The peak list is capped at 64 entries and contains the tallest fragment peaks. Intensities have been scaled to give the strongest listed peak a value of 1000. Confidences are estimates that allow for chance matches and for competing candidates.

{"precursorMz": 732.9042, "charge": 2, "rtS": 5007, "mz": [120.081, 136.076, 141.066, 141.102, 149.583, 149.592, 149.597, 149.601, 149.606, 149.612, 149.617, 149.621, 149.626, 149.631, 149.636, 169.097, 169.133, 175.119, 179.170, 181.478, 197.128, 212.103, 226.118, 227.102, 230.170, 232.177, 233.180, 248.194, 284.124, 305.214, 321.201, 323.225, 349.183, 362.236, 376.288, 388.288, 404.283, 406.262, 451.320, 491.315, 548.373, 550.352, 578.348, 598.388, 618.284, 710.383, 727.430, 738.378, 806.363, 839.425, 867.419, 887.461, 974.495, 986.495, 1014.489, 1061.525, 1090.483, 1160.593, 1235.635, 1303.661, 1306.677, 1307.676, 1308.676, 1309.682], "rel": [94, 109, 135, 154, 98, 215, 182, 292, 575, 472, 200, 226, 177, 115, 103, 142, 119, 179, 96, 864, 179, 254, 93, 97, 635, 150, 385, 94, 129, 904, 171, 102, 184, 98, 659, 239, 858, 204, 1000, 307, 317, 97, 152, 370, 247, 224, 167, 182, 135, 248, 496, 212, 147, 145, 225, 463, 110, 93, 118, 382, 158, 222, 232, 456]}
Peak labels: 120.081 is F immonium, 305.214 is intact tag, 376.288 is a1, 404.283 is b1, 451.320 is y1, 491.315 is b2, 550.352 is a3, 578.348 is b3, 598.388 is y2, 710.383 is a4, 727.430 is y3, 738.378 is b4, 839.425 is a5, 867.419 is b5, 887.461 is y4, 974.495 is y5, 986.495 is a6, 1014.489 is b6, 1061.525 is y6
Peptide candidates:
1. (+304.21)-VSSC(+57.02)EFK(+304.21) (near certain)
Modified residues: a TMTpro tag on the N-terminus, carbamidomethylation on C4 and a TMTpro tag on K7; Formula: C52[13C]14H107N11[15N]4O19S; Precursor error: -0.1 ppm; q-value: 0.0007; Protein match: Microtubule-associated protein 1B (Map1b, P14873); Position in protein: 2081-2087; Organism: Mus musculus; Measured neutral mass: 1463.794 Da; Peptide ends: one end was not made by the enzyme; Residues whose order the peaks leave open: none

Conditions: Organisms in this study: Homo sapiens and Mus musculus. Experimental condition: run type: fraction series; material: hippocampus; tmt channels: wild type and Crbn knockout mice (4 each); fraction: 7. Peptides were produced with trypsin as the protease. Recorded with HCD fragmentation (instrument: Orbitrap Eclipse).